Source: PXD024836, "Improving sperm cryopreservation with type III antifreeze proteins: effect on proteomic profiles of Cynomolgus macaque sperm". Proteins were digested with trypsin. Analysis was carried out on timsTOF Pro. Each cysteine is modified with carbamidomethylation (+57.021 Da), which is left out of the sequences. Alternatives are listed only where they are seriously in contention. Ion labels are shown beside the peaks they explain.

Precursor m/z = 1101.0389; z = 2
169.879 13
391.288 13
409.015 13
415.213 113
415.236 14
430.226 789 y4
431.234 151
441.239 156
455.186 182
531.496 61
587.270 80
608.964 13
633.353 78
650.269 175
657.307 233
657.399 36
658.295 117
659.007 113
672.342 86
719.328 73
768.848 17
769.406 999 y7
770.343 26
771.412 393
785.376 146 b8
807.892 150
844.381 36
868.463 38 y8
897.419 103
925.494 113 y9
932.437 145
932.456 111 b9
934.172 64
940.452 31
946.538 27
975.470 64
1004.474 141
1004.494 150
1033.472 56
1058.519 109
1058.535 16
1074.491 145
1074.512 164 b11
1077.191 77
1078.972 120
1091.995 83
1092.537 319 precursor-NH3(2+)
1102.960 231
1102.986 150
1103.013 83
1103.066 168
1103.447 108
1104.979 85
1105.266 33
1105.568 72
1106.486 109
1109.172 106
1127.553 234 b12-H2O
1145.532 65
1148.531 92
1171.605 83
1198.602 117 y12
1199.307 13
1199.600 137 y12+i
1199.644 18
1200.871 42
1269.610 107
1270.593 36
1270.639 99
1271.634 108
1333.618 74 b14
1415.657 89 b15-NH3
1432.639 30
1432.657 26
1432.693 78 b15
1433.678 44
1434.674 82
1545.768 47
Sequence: LTDQGAAQFAAAMGVPEIPGEK (90%)
Chemical formula: C96H153N25O32S
Calculated mass: 2200.0834 Da
Precursor neutral mass: 2200.063 Da
Order not fixed by the main ion series: L1-Q8, A12-M13, P16-I18, P19-K22